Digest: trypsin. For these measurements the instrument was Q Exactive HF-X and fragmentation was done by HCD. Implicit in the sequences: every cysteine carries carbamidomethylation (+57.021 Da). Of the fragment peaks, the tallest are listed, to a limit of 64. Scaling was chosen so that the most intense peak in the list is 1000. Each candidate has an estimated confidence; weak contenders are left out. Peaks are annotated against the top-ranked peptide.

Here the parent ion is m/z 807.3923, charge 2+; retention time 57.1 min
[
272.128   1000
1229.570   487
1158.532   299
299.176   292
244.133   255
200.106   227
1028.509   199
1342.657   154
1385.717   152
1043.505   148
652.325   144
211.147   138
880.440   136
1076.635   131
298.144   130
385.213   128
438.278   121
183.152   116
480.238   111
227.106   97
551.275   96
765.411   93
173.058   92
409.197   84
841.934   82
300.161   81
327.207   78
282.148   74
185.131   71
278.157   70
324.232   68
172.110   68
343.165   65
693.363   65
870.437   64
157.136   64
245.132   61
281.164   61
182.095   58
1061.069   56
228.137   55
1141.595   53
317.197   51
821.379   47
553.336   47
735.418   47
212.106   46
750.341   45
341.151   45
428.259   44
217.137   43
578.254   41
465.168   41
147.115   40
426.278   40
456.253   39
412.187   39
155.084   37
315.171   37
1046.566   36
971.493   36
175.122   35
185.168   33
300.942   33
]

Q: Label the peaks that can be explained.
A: 147.115 (y1 +K), 278.157 (y2 +M), 409.197 (y3 +M), 480.238 (y4 +A), 551.275 (y5 +A), 652.325 (y6 +T), 765.411 (y7 +I), 880.440 (y8 +D), 1043.505 (y9 +Y), 1158.532 (y10 +D), 1229.570 (y11 +A), 1342.657 (y12 +I), 173.058 (b2 +DG), 272.128 (b3 +V), 385.213 (b4 +I), 456.253 (b5 +A), 244.133 (a3), 428.259 (a5), 157.136 (internal-IA-CO), 185.131 (internal-IA), 300.161 (internal-IAD), 465.168 (internal-ADYD)

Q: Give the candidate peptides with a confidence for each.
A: DGVIADYDITAAMMK
Conf.: 99%
Competing matches: nothing close
Apparently also in the isolation window: QAVPLLNPEAPFIGTGMEHVAAR, charge 3, m/z 806.77; its peaks: 175.122 (y1), 200.106 (b2), 299.176 (b3), 317.197 (y3), 870.437 (y8), 971.493 (y9), 1028.509 (y10), 1141.595 (y11), 1385.717 (y13)